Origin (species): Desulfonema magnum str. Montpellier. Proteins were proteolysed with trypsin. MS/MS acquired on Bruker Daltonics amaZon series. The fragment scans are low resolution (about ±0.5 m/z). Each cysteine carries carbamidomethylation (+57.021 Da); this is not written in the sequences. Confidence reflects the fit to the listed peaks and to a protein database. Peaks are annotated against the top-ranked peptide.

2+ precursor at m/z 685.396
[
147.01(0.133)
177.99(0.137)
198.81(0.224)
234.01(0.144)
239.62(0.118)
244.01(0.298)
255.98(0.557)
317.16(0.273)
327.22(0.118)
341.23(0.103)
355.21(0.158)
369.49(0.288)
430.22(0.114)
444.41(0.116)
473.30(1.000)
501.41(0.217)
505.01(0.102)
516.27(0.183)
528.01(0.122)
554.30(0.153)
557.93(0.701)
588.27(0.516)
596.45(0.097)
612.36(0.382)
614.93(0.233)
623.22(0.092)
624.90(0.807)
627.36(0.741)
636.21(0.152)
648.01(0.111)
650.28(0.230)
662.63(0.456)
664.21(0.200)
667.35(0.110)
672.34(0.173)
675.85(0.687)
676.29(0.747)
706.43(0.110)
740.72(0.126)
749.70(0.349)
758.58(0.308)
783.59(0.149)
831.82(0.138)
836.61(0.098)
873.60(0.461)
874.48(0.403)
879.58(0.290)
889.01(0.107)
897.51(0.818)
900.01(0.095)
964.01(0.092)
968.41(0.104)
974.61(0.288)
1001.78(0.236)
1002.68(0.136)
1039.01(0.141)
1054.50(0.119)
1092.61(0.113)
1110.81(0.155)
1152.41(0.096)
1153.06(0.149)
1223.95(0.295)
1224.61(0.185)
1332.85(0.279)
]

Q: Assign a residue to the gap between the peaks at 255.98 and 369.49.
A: Observed difference: 113.51. Matching residue: leucine or isoleucine (L/I). Residue mass: 113.08.

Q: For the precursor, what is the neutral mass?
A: The value is 1368.777 Da, the product of (m/z − 1.00728) and 2.

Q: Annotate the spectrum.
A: 147.01 [y1], 255.98 [b3], 317.16 [y3], 341.23 [a4], 369.49 [b4], 473.30 [y5], 501.41 [y10++], 557.93 [y11++], 588.27 [y6], 612.36 [b6], 676.29 [precursor-H2O++], 758.58 [y8], 873.60 [y9], 879.58 [b9-H2O], 897.51 [b9], 1001.78 [y10], 1002.68 [y10 13C]

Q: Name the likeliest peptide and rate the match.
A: AAILKDGLDGVVAK, near certain, 99%

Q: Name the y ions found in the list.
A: y1, y3, y5, y6, y8, y9, y10 and y11.